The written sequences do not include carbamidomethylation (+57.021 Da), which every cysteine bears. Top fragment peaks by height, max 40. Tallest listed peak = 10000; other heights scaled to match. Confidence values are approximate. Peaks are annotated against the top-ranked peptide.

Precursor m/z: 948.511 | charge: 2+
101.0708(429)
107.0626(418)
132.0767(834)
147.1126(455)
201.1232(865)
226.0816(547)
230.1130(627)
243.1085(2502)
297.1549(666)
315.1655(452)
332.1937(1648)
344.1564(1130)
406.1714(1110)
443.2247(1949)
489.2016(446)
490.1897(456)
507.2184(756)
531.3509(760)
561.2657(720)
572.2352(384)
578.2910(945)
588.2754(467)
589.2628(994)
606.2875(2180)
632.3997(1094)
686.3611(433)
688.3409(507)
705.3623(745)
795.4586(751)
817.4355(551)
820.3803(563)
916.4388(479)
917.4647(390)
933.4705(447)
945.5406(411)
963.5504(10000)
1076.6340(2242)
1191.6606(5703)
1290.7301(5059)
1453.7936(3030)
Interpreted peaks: y1 +K at 147.1126, y5 at 531.3509, y6 +T at 632.3997, y7 +Y at 795.4586, y9 +PA at 963.5504, y10 +L at 1076.6340, y11 +D at 1191.6606, y12 +V at 1290.7301, y13 +Y at 1453.7936, b2 +VT at 201.1232, b3 +N at 315.1655, b4 +Q at 443.2247, b5 +Y at 606.2875, b6 +V at 705.3623, b7 +D at 820.3803, b8 +L at 933.4705, y9-H2O at 945.5406, b3-H2O at 297.1549, b5-H2O at 588.2754, b5-NH3 at 589.2628, b8-NH3 at 916.4388, a5 at 578.2910, NQ internal at 243.1085, TNQ internal at 344.1564, NQY internal at 406.1714, TNQY internal at 507.2184, imm Q at 101.0708
Candidate sequences:
1. VTNQYVDLPAYTGTLLK	secure, 99%
Modifications: none | Elemental formula: C87H138N20O27 | Theoretical neutral mass: 1895.0040 Da | Share of listed intensity explained: 85% | Backbone bonds with an ion: 11 of 16 | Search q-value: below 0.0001 | Measured neutral mass: 1895.007 Da

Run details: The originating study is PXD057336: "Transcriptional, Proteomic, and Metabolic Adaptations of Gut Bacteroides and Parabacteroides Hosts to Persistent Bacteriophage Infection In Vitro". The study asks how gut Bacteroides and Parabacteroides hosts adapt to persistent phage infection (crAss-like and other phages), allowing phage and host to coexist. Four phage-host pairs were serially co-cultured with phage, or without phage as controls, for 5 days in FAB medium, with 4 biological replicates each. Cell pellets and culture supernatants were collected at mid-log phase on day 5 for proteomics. Enzymatic digestion was performed using trypsin. MS/MS on Orbitrap Exploris 480, fragmentation by HCD.